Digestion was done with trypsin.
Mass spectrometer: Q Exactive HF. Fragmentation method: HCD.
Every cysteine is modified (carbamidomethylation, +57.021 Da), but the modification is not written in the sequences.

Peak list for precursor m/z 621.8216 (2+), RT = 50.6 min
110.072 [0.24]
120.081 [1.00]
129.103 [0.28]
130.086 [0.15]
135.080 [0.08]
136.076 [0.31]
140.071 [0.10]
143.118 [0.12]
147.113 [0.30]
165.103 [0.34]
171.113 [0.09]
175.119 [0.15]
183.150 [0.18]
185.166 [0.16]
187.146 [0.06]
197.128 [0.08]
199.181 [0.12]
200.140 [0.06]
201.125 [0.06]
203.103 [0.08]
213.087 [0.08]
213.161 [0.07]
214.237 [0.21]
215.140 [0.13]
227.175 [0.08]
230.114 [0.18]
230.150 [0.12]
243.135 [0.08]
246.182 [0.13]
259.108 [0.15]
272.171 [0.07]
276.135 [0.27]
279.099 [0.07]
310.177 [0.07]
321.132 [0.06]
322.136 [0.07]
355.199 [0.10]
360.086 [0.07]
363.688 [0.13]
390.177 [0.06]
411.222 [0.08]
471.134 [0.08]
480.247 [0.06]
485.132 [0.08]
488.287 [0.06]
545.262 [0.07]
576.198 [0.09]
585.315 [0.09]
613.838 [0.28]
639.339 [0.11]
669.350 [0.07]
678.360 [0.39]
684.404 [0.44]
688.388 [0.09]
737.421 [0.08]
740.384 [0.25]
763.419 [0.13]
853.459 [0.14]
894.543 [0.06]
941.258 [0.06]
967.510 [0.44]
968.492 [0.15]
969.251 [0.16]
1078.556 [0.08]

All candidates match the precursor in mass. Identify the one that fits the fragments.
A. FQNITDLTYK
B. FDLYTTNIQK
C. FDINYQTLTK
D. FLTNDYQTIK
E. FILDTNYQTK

Answer A: FQNITDLTYK. b and y ions with a match: 9 for A, 2 for B, 1 for C, 1 for D and 1 for E.

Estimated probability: 99%
Ion assignments: 147.113 = y1 +K; 310.177 = y2 +Y; 411.222 = y3 +T; 639.339 = y5 +DL; 740.384 = y6 +T; 853.459 = y7 +I; 967.510 = y8 +N; 276.135 = b2 +FQ; 390.177 = b3 +N; 129.103 = y1-H2O; 130.086 = y1-NH3; 1078.556 = y9-NH3; 259.108 = b2-NH3; 120.081 = immonium F; 136.076 = immonium Y